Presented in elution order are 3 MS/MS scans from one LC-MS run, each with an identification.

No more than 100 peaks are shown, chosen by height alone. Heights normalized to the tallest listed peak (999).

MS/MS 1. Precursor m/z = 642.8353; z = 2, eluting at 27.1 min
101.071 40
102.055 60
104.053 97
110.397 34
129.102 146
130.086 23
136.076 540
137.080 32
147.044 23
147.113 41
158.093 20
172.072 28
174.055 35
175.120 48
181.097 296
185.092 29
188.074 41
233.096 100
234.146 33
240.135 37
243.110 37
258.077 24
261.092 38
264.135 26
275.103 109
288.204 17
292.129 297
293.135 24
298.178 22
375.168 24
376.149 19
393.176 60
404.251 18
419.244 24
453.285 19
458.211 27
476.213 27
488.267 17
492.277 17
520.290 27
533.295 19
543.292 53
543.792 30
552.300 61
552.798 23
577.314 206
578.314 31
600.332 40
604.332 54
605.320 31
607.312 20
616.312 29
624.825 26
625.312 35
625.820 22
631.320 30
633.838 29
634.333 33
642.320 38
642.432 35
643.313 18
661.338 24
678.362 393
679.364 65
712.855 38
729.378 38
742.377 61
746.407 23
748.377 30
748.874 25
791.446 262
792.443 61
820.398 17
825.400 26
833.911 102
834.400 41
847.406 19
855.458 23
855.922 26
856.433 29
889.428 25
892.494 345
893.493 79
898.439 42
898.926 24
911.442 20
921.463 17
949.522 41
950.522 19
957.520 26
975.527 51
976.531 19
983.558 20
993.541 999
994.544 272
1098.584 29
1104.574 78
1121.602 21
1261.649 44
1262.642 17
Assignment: YQTTLTGTMLR
Certainty: 99%
Modifications: none
Chemical formula: C55H93N15O18S
Bonds covered: 10 of 10
Precursor neutral mass: 1283.656 Da
Cleavage: one end was not made by the enzyme
Peak labels: 101.071 -> immonium Q | 104.053 -> immonium M | 136.076 -> immonium Y | 137.080 -> immonium Y isotope | 158.093 -> y(1)-NH3 | 175.120 -> y(1) | 233.096 -> int TM | 264.135 -> a(2) | 275.103 -> b(2)-NH3 | 288.204 -> y(2) | 292.129 -> b(2) | 293.135 -> b(2) isotope | 375.168 -> b(3)-H2O | 376.149 -> b(3)-NH3 | 393.176 -> b(3) | 419.244 -> y(3) | 476.213 -> b(4)-H2O | 488.267 -> y(9)-H2O 2+ | 520.290 -> y(4) | 552.300 -> y(10)-H2O 2+ | 552.798 -> y(10)-H2O 2+ isotope | 577.314 -> y(5) | 578.314 -> y(5) isotope | 607.312 -> b(5) | 661.338 -> y(6)-NH3 | 678.362 -> y(6) | 679.364 -> y(6) isotope | 791.446 -> y(7) | 792.443 -> y(7) isotope | 892.494 -> y(8) | 893.493 -> y(8) isotope | 975.527 -> y(9)-H2O | 976.531 -> y(9)-H2O isotope | 993.541 -> y(9) | 994.544 -> y(9) isotope | 1104.574 -> y(10)-NH3 | 1121.602 -> y(10)

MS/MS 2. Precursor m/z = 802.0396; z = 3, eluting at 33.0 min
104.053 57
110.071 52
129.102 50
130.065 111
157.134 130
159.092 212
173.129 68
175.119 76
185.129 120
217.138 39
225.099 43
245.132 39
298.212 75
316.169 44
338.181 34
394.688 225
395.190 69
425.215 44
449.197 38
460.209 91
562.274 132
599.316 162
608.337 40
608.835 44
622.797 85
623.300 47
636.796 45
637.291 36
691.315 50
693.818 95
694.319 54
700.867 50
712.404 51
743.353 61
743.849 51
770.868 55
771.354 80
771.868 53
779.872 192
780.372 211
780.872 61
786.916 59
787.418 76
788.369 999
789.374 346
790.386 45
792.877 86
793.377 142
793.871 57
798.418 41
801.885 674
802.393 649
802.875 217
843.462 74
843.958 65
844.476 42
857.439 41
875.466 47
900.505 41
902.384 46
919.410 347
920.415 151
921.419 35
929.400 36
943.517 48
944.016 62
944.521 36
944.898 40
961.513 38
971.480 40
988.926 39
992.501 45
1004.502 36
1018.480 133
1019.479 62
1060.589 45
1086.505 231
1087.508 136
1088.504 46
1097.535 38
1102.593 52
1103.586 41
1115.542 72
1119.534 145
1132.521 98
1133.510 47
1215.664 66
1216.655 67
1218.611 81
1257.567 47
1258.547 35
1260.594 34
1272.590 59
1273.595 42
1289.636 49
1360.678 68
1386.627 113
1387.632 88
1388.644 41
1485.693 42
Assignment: ALLMSHGFNDWNVMPEHSYR
Certainty: 99%
Modifications: none
Chemical formula: C107H154N30O30S2
Bonds covered: 14 of 19
Precursor neutral mass: 2403.097 Da
Cleavage: one end was not made by the enzyme
Peak labels: 104.053 -> immonium M | 110.071 -> immonium H | 157.134 -> a(2) | 159.092 -> immonium W | 175.119 -> y(1) | 185.129 -> b(2) | 217.138 -> int LM-CO | 225.099 -> int SH | 245.132 -> int LM | 298.212 -> b(3) | 338.181 -> y(2) | 394.688 -> y(6) 2+ | 395.190 -> y(6) 2+ isotope | 425.215 -> y(3) | 460.209 -> y(7) 2+ | 562.274 -> y(4) | 636.796 -> b(11) 2+ | 691.315 -> y(5) | 693.818 -> b(12) 2+ | 694.319 -> b(12) 2+ isotope | 743.353 -> b(13) 2+ | 743.849 -> b(13) 2+ isotope | 788.369 -> y(6) | 789.374 -> y(6) isotope | 857.439 -> b(8) | 902.384 -> y(7)-NH3 | 919.410 -> y(7) | 920.415 -> y(7) isotope | 921.419 -> y(7) 2nd isotope | 971.480 -> b(9) | 1018.480 -> y(8) | 1019.479 -> y(8) isotope | 1086.505 -> b(10) | 1087.508 -> b(10) isotope | 1088.504 -> b(10) 2nd isotope | 1132.521 -> y(9) | 1272.590 -> b(11) | 1273.595 -> b(11) isotope | 1386.627 -> b(12) | 1387.632 -> b(12) isotope | 1388.644 -> b(12) 2nd isotope | 1485.693 -> b(13)

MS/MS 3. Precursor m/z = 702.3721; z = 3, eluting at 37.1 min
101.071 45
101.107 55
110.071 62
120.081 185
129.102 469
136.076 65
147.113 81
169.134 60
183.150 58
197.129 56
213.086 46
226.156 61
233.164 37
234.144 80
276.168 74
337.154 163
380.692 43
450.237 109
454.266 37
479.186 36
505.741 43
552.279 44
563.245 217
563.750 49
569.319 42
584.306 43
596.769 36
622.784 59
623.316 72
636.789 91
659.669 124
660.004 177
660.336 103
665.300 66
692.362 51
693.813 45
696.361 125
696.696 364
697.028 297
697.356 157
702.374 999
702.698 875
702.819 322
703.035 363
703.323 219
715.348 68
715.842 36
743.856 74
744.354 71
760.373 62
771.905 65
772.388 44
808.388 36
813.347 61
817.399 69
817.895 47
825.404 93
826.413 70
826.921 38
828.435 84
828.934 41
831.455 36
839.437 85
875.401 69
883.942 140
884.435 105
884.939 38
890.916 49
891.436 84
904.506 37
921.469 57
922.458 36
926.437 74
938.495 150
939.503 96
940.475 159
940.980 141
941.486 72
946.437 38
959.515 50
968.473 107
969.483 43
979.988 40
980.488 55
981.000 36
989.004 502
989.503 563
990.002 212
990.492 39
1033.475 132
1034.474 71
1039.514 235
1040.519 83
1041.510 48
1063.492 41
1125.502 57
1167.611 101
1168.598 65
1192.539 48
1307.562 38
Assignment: KPIDENQLKAEFEIICSK
Certainty: 90%
Precursor neutral mass: 2104.094 Da
Peak labels: 101.071 -> immonium Q | 101.107 -> a(1) | 120.081 -> immonium F | 129.102 -> y(1)-H2O | 147.113 -> y(1) | 226.156 -> b(2) | 234.144 -> y(2) | 337.154 -> y(3) | 450.237 -> y(4) | 454.266 -> b(4) | 569.319 -> b(10) 2+ | 584.306 -> y(10) 2+ | 659.669 -> y(17) 3+ | 660.004 -> y(17) 3+ isotope | 660.336 -> y(17) 3+ 2nd isotope | 692.362 -> y(6) | 696.361 -> parent-H2O 3+ | 696.696 -> parent-NH3 3+ | 697.028 -> parent-NH3 3+ isotope | 697.356 -> parent-NH3 3+ 2nd isotope | 702.374 -> parent 3+ | 771.905 -> b(13) 2+ | 808.388 -> b(7)-NH3 | 825.404 -> b(7) | 826.413 -> b(7) isotope | 828.435 -> b(14) 2+ | 828.934 -> b(14) 2+ isotope | 839.437 -> y(7) | 883.942 -> y(15) 2+ | 921.469 -> b(8)-NH3 | 938.495 -> b(8) | 939.503 -> b(8) isotope | 940.475 -> y(16) 2+ | 940.980 -> y(16) 2+ isotope | 941.486 -> y(16) 2+ 2nd isotope | 968.473 -> y(8) | 969.483 -> y(8) isotope | 979.988 -> b(17) 2+ | 980.488 -> y(17)-NH3 2+ | 989.004 -> y(17) 2+ | 989.503 -> y(17) 2+ isotope | 990.002 -> y(17) 2+ 2nd isotope | 1039.514 -> y(9) | 1040.519 -> y(9) isotope | 1167.611 -> y(10)

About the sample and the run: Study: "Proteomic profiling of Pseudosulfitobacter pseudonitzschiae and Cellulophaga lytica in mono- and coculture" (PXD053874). The study covers Cellulophaga lytica and Pseudosulfitobacter pseudonitzschiae. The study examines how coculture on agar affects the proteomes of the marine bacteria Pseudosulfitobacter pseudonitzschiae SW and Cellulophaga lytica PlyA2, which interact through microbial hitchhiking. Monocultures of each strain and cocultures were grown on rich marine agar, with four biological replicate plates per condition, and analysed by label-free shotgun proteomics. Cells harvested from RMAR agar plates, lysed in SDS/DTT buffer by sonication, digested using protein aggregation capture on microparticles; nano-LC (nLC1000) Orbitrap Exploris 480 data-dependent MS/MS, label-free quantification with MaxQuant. Conditions of this sample: material: cells from agar colonies; medium: RMAR agar (1.2% agar). The digesting enzyme was trypsin. MS instrument: Orbitrap Exploris 480 | fragmentation: HCD.